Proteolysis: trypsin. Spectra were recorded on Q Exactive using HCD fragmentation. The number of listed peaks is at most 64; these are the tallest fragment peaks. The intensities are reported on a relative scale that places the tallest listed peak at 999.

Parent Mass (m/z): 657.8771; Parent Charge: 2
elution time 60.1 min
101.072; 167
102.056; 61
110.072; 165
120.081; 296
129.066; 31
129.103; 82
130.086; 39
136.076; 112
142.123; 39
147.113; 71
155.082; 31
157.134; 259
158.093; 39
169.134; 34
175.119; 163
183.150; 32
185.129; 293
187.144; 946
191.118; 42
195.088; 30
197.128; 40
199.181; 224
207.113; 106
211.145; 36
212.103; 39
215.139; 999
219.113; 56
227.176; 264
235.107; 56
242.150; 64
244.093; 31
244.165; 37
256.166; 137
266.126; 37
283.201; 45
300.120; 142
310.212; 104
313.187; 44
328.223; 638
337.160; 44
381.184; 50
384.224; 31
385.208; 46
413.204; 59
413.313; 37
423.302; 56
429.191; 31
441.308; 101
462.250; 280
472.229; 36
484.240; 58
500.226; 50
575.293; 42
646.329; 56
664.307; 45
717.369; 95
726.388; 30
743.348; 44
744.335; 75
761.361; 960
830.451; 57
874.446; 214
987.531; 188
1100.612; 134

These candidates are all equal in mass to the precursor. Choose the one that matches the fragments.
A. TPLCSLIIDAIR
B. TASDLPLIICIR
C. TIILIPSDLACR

Answer: C

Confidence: very strong
Peak annotations: [(157.134, "int. LA-CO"), (158.093, "y_1-NH3"), (175.119, "y_1"), (183.150, "int. IP-CO"), (185.129, "int. LA"), (187.144, "a_2"), (197.128, "b_2-H2O"), (199.181, "int. II-CO"), (211.145, "int. IP"), (215.139, "b_2"), (227.176, "int. II"), (300.120, "int. PSD"), (310.212, "b_3-H2O"), (328.223, "b_3"), (381.184, "y_7(2+)"), (413.204, "int. IPSD"), (413.313, "a_4"), (441.308, "b_4"), (462.250, "y_4"), (484.240, "int. PSDLA"), (664.307, "y_6"), (743.348, "y_7-H2O"), (744.335, "y_7-NH3"), (761.361, "y_7"), (874.446, "y_8"), (987.531, "y_9"), (1100.612, "y_10")]